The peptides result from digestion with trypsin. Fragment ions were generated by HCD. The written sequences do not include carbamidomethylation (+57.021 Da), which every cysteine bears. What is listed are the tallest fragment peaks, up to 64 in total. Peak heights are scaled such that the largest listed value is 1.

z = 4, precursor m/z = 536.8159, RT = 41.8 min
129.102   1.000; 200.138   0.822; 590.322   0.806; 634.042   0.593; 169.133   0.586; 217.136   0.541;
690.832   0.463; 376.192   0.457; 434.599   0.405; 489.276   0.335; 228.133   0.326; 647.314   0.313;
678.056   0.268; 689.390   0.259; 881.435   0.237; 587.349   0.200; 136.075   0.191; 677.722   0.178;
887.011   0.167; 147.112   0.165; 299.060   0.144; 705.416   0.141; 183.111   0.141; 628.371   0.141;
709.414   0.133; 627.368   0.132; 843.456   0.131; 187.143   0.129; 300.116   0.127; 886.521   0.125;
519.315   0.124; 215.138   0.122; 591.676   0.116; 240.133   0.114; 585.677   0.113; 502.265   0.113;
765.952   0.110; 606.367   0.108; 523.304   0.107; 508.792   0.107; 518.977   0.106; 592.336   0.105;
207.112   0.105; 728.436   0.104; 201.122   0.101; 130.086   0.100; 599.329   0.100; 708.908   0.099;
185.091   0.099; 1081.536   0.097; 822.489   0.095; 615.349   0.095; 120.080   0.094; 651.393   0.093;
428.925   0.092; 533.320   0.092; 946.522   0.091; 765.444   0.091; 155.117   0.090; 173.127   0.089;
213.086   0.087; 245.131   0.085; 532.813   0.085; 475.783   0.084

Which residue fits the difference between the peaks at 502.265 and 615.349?
Gap: 113.084 | Match: leucine or isoleucine (L/I) | Residue mass: 113.084

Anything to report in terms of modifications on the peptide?
None.

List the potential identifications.
LMKEILDKKVEKVTISNR
Confidence: confident, 99%

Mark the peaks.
[(217.14, "a(2)"), (245.13, "b(2)"), (376.19, "y(3)"), (434.60, "y(11)(3+)"), (475.78, "y(16)(4+)"), (489.28, "y(4)"), (502.27, "b(4)"), (518.98, "b(13)(3+)"), (519.32, "b(13)(3+) iso1"), (523.30, "y(9)(2+)"), (587.35, "y(10)(2+)"), (590.32, "y(5)"), (615.35, "b(5)"), (634.04, "y(16)(3+)"), (651.39, "y(11)(2+)"), (677.72, "y(17)(3+)"), (678.06, "y(17)(3+) iso1"), (689.39, "y(6)"), (708.91, "y(12)(2+)"), (709.41, "y(12)(2+) iso1"), (728.44, "b(6)"), (765.44, "y(13)(2+)"), (765.95, "y(13)(2+) iso1"), (843.46, "b(7)"), (886.52, "y(15)(2+)"), (946.52, "y(8)")]